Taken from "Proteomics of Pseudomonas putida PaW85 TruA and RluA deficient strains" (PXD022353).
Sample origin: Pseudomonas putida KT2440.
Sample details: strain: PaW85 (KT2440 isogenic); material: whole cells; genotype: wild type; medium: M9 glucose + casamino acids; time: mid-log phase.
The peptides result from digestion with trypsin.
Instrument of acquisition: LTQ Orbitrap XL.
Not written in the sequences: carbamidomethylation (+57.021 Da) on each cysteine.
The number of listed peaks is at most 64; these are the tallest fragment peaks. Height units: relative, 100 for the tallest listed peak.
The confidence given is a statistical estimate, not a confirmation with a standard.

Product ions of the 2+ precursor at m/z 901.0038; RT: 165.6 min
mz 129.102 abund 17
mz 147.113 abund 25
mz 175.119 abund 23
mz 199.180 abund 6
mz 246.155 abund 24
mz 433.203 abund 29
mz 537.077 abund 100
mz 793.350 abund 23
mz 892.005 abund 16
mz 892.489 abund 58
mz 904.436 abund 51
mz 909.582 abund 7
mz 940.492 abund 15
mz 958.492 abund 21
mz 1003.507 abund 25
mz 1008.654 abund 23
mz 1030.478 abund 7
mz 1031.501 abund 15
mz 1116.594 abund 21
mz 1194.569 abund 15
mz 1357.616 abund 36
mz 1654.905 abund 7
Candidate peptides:
#1 RVVITGLGIVSCLGNDK - highly likely
Modified residues: only the fixed ones | Molecular formula: C77H137N23O24S | Precursor mass error: +0.2 ppm | Share of listed intensity explained: 36% | Bond coverage: 4 of 16 | Protein match: 3-oxoacyl-[acyl-carrier-protein] synthase 1 (fabB, Q88FC3) | Taxon: Pseudomonas putida | Precursor neutral mass: 1799.993 Da
Explained peaks:
- 129.102: y1-H2O
- 147.113: y1
- 433.203: y4
- 793.350: y7
- 892.005: parent-H2O²⁺
- 892.489: parent-NH3²⁺
- 909.582: b9
- 1008.654: b10
- 1654.905: b16